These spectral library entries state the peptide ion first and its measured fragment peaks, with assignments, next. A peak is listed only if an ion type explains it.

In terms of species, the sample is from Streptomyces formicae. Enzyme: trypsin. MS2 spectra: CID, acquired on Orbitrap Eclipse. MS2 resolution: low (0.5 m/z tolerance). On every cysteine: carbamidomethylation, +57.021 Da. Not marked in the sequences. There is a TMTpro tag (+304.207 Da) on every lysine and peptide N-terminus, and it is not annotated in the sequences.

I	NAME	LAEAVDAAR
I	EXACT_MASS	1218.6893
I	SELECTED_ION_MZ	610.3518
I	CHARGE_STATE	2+
m/e,I(rel),assignment
317.2,60,y3
390.3,6,a1
415.2,4,y4-NH3
418.3,22,b1
489.4,10,b2
584.3,9,y6-H2O
601.4,26,p-H2O(2+)
602.3,18,y6
618.4,17,b3
689.5,16,b4
731.4,6,y7
788.5,12,b5
802.4,22,y8
903.5,100,b6
904.5,6,b6 iso1
974.5,9,b7
1045.6,15,b8
1046.6,4,b8 iso1
$$$$
How sure: 99%

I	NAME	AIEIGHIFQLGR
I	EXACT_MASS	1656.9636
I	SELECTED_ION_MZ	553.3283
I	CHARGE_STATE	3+
m/e,I(rel),assignment
435.7,24,y7(2+)
463.3,100,b6(2+)
473.3,12,y4
489.3,9,b2
519.8,38,b7(2+)
618.4,45,b3
619.4,19,b3 iso1
620.3,97,y5
621.3,50,y5 iso1
657.4,6,b9(2+)
731.5,16,b4
732.4,8,b4 iso1
733.5,56,y6
788.5,46,b5
927.5,8,y8
$$$$
How sure: 99%